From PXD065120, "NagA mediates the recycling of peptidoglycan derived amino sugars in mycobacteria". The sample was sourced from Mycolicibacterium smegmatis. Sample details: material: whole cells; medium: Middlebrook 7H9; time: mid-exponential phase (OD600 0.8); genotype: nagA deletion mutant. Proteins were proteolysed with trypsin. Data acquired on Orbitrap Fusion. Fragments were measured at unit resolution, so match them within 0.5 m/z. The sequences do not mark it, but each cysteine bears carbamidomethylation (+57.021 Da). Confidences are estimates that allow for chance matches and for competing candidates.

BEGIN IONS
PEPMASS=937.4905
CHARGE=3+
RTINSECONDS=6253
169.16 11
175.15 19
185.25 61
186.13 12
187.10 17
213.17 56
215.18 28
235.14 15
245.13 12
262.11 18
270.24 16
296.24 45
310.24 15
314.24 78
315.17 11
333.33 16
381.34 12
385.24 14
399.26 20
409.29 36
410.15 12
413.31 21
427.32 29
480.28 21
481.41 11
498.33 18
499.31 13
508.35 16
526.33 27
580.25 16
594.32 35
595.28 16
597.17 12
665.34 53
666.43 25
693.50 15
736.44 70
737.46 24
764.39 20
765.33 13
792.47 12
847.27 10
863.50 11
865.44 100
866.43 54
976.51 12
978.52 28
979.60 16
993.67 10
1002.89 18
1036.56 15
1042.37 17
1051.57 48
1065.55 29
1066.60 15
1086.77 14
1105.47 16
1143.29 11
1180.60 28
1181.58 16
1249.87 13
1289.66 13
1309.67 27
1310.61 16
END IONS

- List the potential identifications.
  VLTLVIAPHTEDLVEDSIEAANFASR
Assignment confidence: 99%

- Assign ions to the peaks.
  y(1) (175.15), a(2) (185.25), b(2) (213.17), y(2)-NH3 (245.13), y(2) (262.11), b(3)-H2O (296.24), b(3) (314.24), y(3) or y(6)(2+) (333.33), b(4)-H2O (409.29), b(4)-H2O+i (410.15), b(4) (427.32), y(4) (480.28), b(5)-H2O (508.35), b(5) (526.33), y(5) (594.32), y(5)+i (595.28), y(6) (665.34), y(6)+i (666.43), y(7) (736.44), y(7)+i (737.46), y(8) (865.44), y(8)+i (866.43), y(9) (978.52), y(9)+i (979.60), y(18)-H2O(2+) (993.67), y(10) (1065.55), y(10)+i (1066.60), y(20)(2+) (1086.77), y(21)(2+) (1143.29), y(11) (1180.60), y(11)+i (1181.58), b(12) (1289.66), y(12) (1309.67), y(12)+i (1310.61)

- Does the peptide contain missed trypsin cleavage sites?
  None.

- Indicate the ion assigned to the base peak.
  m/z: 865.44 | Ion: y(8) | Description: the last 8 residues (EAANFASR), charge 1+

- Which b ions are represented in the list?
  b2, b3, b4, b5 and b12.

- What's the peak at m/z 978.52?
  m/z 978.52 is assigned as y(9), that is, the last 9 residues (IEAANFASR), charge 1+.